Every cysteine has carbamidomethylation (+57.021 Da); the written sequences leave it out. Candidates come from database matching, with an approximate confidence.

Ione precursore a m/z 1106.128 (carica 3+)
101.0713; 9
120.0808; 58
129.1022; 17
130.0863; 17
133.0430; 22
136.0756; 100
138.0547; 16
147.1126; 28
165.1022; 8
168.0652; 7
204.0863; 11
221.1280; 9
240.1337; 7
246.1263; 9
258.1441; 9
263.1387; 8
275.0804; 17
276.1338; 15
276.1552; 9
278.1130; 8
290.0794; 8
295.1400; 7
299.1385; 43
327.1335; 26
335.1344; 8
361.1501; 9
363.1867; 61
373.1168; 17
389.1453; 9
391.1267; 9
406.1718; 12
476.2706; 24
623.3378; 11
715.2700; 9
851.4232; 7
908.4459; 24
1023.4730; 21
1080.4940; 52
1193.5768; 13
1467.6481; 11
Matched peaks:
immonium Y	136.0756
y3+	363.1867
immonium F	120.0808
y10+	1080.4940
a2+	299.1385
y1+	147.1126
b2+	327.1335
y4+	476.2706
y8+	908.4459
immonium C(cam)	133.0430
y9+	1023.4730
y1-NH3+	130.0863
y1-H2O+	129.1022
int CET-H2O	373.1168
int GGC	275.0804
int FQ	276.1338
y11+	1193.5768
int YNGA	406.1718
y5+	623.3378
y14+	1467.6481
immonium Q	101.0713
y2-H2O+	258.1441
y2+	276.1552
int CET	391.1267
b6-NH3+	715.2700
int CE	290.0794
int YN	278.1130
int YNG	335.1344
y7+	851.4232
Call: YYYNGASMACETFQYGGCLGN[Deamidated]GNNFISEK (strong, 90%)
Modified residues: deamidation on N21
Chemical formula: C144H202N36O49S3
Intensity explained: 87%
Backbone bonds with an ion: 12 of 28

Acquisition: The sample was sourced from Mus musculus. Experimental condition: strain: CD1; material: plasma; extract: heparin-bound fraction; health: normal pancreas. Digested with trypsin. Data were collected on Q Exactive.